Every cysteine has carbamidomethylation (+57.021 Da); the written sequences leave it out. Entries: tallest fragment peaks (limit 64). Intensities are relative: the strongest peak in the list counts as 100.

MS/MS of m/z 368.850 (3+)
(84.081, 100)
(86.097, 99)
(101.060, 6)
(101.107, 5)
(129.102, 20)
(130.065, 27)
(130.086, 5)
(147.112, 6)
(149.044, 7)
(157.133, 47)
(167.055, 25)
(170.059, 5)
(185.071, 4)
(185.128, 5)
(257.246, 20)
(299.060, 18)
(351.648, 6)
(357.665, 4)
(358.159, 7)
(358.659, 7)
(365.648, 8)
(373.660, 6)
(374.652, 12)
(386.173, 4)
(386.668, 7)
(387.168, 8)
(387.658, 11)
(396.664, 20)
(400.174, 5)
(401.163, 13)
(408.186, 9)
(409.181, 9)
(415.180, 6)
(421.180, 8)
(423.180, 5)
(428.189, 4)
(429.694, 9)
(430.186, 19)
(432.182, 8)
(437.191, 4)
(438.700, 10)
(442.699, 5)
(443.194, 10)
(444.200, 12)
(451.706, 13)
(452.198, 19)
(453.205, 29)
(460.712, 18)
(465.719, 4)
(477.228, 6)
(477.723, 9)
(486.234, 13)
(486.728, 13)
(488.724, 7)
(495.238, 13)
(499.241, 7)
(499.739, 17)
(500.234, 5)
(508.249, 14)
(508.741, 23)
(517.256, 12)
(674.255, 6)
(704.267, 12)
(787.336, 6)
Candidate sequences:
1. ALDDAM(+15.99)PTVR - moderate
Observed mass: 1103.528 Da
Assigned peaks: 86.097 immonium L/I, 157.133 a(2), 185.128 b(2), 415.180 b(4), 451.706 y(8)-H2O++, 452.198 y(8)-NH3++, 460.712 y(8)++, 508.249 y(9)-H2O++, 508.741 y(9)-NH3++, 517.256 y(9)++

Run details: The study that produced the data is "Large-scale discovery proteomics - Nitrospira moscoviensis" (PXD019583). In terms of species, the sample is from Nitrospira moscoviensis. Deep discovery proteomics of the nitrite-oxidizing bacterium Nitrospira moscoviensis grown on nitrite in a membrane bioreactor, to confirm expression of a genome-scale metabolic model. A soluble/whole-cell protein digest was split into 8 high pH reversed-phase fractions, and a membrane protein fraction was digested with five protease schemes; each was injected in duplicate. The peptides result from digestion with trypsin. The measurements were made on Q Exactive.